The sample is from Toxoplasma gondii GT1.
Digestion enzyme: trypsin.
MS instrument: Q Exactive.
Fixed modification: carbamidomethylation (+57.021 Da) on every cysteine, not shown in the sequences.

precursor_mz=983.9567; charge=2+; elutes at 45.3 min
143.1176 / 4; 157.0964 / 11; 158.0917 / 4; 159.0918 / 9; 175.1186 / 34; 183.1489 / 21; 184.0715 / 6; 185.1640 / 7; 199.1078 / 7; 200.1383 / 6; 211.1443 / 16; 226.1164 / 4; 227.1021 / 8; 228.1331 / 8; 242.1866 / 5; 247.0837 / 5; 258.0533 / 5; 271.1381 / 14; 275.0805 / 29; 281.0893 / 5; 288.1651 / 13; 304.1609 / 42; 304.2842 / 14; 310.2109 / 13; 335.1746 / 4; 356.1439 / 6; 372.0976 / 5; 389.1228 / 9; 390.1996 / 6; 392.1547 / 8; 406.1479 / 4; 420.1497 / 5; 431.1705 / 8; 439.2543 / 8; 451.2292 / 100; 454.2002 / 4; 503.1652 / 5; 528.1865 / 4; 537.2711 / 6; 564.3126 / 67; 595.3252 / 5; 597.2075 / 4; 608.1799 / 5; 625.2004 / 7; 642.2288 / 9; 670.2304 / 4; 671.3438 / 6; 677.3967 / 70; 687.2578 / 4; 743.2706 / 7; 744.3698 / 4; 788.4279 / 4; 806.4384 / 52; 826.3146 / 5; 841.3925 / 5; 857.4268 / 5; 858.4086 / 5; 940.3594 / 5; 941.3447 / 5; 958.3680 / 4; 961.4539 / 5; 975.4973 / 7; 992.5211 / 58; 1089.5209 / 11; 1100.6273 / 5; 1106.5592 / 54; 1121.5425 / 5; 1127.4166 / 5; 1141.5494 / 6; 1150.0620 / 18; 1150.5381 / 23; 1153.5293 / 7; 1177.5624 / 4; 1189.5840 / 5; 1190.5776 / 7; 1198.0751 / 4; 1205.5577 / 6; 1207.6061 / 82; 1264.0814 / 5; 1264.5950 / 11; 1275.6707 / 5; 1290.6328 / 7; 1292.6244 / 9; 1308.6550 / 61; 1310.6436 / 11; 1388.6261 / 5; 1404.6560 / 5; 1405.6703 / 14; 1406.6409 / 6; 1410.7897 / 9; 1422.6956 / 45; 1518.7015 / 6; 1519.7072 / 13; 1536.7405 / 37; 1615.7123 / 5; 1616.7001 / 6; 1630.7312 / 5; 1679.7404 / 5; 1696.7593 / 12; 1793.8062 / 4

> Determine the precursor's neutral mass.
Subtract 1.00728 from the m/z and multiply the result by 2: 1965.899 Da.

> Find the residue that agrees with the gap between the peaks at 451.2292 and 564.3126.
gap=113.0834; residue=leucine or isoleucine (L/I); residue mass=113.0841

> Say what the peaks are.
m/z 157.0964: b2
m/z 158.0917: y1-NH3
m/z 159.0918: immonium W
m/z 175.1186: y1
m/z 247.0837: internal NC-CO
m/z 271.1381: b3
m/z 275.0805: internal NC
m/z 304.1609: y2
m/z 389.1228: internal NCN
m/z 390.1996: internal LFE
m/z 431.1705: b4
m/z 451.2292: y3
m/z 503.1652: internal NCNN
m/z 528.1865: b5-NH3
m/z 564.3126: y4
m/z 642.2288: b6-NH3
m/z 677.3967: y5
m/z 743.2706: b7-NH3
m/z 788.4279: y6-H2O
m/z 806.4384: y6
m/z 958.3680: b9-NH3
m/z 975.4973: y7-NH3
m/z 992.5211: y7
m/z 1106.5592: y8
m/z 1190.5776: y9-NH3
m/z 1207.6061: y9
m/z 1290.6328: y10-H2O
m/z 1308.6550: y10
m/z 1405.6703: y11-NH3
m/z 1422.6956: y11
m/z 1519.7072: y12-NH3
m/z 1536.7405: y12
m/z 1679.7404: y13-NH3
m/z 1696.7593: y13

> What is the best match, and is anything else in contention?
GVNCNNTTNWELLFER
Estimated confidence: 99%

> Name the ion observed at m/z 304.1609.
The m/z 304.1609 peak is y2, meaning the last 2 residues (ER), charge 1+.